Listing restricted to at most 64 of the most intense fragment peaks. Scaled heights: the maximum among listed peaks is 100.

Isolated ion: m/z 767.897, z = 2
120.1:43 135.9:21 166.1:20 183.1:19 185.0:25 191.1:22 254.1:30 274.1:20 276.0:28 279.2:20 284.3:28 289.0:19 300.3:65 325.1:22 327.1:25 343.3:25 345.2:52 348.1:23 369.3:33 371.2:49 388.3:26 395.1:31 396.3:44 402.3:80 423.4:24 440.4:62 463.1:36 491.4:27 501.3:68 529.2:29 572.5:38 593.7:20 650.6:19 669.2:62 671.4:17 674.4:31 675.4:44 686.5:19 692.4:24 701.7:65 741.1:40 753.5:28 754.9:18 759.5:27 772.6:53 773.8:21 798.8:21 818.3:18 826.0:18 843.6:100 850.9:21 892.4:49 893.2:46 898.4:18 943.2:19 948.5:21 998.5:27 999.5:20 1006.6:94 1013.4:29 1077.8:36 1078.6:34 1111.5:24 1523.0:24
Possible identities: {"LADASAYAAEAVGAVR": "near certain, 99%"}
Modified residues: none; Calculated mass: 1533.7787 Da; Explained intensity: 44%; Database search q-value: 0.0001; Measured neutral mass: 1533.779 Da; Residues whose order the peaks leave open: L1-A2, V15-R16
Peaks accounted for:
| m/z | ion |
|---|---|
| 135.9 | imm(Y) |
| 185.0 | b2 |
| 274.1 | y2 |
| 300.3 | b3 |
| 343.3 | a4 |
| 345.2 | y3 |
| 371.2 | b4 |
| 402.3 | y4 |
| 440.4 | b5-H2O |
| 501.3 | y5 |
| 529.2 | b6 |
| 572.5 | y6 |
| 674.4 | b7-H2O |
| 692.4 | b7 |
| 701.7 | y7 |
| 772.6 | y8 |
| 773.8 | y8 M+1 |
| 843.6 | y9 |
| 1006.6 | y10 |
| 1077.8 | y11 |

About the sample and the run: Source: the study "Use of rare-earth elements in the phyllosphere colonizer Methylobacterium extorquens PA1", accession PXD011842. The sample under study is from Methylorubrum extorquens PA1. Conditions of this sample: strain: PA1; material: bacterial cells. Protein cleavage by trypsin. Spectra from Orbitrap Fusion, fragmentation method HCD. MS2 resolution: low (0.5 m/z tolerance).